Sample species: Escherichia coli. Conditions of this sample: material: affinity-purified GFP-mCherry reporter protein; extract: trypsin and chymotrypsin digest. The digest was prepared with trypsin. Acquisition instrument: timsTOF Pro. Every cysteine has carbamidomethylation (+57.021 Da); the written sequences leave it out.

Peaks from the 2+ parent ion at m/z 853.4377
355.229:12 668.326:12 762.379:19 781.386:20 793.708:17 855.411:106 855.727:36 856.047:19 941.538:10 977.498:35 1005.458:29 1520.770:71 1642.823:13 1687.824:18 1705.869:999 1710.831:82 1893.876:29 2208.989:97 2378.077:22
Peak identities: y9 at 977.498, y14 at 1520.770, precursor at 1705.869
Candidates, best first:
1) GKPMDTVPLVM[Oxidation]MAATK | 25%
2) GKPMDTVPLVMM[Oxidation]AATK | 20%
3) GKPM[Oxidation]DTVPLVMMAATK | 15%
Precursor neutral mass: 1704.861 Da